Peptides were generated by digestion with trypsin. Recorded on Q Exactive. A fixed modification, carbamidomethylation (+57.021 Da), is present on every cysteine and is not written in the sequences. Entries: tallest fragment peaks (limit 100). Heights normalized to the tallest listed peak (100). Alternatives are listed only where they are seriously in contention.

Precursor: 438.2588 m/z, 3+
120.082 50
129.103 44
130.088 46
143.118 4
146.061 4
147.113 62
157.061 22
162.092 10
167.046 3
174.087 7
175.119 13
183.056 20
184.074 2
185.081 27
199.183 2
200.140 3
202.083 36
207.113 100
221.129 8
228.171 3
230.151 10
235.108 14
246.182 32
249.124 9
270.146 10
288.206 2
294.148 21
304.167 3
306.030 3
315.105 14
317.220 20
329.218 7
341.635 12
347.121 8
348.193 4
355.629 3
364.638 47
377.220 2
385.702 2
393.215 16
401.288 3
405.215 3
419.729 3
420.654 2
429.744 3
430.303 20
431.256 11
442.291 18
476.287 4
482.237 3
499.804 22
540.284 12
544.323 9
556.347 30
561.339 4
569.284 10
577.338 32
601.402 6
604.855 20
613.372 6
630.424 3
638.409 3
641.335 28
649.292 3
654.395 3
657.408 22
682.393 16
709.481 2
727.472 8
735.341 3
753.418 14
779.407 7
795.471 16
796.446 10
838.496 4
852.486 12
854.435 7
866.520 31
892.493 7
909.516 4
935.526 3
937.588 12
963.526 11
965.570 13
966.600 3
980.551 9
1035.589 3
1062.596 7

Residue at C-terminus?
That is lysine (K).

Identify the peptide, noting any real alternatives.
SNLDRPSILAVK
Confidence: high, 99%
Alternatives: none in contention

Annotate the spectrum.
147.113: y1, 246.182: y2, 317.220: y3, 430.303: y4, 630.424: y6, 727.472: y7, 442.291: y8^2, 499.804: y9^2, 556.347: y10^2, 613.372: y11^2, 202.083: b2, 129.103: y1-H2O, 130.088: y1-NH3, 228.171: y2-H2O, 604.855: y11-NH3^2, 184.074: b2-H2O, 174.087: a2

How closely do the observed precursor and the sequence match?
theoretical_mz=438.2576; error=+2.7 ppm.